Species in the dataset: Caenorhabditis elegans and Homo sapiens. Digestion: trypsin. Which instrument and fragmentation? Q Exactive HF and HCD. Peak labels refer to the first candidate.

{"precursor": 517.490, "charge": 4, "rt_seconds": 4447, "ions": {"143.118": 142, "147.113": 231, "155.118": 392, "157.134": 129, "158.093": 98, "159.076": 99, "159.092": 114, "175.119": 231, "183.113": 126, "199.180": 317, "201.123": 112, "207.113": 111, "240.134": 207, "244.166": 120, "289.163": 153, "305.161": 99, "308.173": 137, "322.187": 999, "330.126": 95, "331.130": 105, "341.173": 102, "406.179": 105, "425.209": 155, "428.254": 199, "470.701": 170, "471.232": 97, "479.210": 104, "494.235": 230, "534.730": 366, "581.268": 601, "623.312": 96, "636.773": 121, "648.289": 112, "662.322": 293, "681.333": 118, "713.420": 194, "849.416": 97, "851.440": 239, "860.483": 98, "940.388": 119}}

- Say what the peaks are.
  * 175.119 = y1
* 322.187 = y2
* 494.235 = y4
* 581.268 = y5
* 159.076 = b2
* 648.289 = b6
* 406.179 = b7++
* 940.388 = b8
* 470.701 = b8++
* 534.730 = b9++
* 636.773 = b11++
* 158.093 = y1-NH3
* 305.161 = y2-NH3
* 183.113 = int(IS-H2O)
* 201.123 = int(IS)

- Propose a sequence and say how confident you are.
  1. ASHQSHYEQFGTISGDFR - 0.99

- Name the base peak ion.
  What appears at m/z 322.187 is y2, namely the last 2 residues (FR), charge 1+.

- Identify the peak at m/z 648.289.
  Identity of m/z 648.289: b6 - the first 6 residues (ASHQSH), charge 1+.